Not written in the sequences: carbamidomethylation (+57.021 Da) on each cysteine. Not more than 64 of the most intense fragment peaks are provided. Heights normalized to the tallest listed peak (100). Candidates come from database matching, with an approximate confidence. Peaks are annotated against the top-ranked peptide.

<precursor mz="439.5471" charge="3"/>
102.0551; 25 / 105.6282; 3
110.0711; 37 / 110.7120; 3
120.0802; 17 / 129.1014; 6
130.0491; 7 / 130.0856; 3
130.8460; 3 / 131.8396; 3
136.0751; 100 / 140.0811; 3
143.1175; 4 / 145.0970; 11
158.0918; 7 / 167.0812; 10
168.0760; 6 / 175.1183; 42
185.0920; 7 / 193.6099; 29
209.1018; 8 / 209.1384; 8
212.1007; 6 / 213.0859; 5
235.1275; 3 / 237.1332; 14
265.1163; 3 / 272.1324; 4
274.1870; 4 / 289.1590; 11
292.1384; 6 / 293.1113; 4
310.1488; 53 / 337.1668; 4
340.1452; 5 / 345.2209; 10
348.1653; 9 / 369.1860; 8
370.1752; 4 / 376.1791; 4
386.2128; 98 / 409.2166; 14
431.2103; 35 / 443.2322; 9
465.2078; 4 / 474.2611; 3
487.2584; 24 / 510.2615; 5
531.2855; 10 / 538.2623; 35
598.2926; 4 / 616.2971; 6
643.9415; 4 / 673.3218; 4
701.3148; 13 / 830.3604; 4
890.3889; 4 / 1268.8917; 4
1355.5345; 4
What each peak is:
imm(Y): 136.0751
y3: 386.2128
b3: 310.1488
y1: 175.1183
imm(H): 110.0711
b5: 538.2623
y3++: 193.6099
imm(E): 102.0551
y4: 487.2584
b4: 409.2166
HV internal: 237.1332
b6: 701.3148
y2: 289.1590
a2: 145.0970
y3-NH3: 369.1860
AH internal: 209.1018
HV-CO internal: 209.1384
y1-NH3: 158.0918
PN internal: 212.1007
y5: 616.2971
b3-H2O: 292.1384
a5: 510.2615
y5-H2O: 598.2926
a6: 673.3218
b7: 830.3604
EY internal: 293.1113
y2-NH3: 272.1324
y7-H2O: 890.3889
y4-H2O++: 235.1275
EY-CO internal: 265.1163
Peptide call: TAHVEYETPNR
Reliability: 0.99
PTMs: none
Chemical formula: C56H85N17O20
Calculated mass: 1315.6157 Da
Cleavages seen: 8 of 10
Precursor neutral mass: 1315.619 Da
Specificity: one end was not made by the enzyme

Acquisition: Proteolysis: trypsin. Acquisition instrument: Q Exactive. Multiply charged fragments may be listed at their singly charged m/z, since the data were charge-deconvoluted.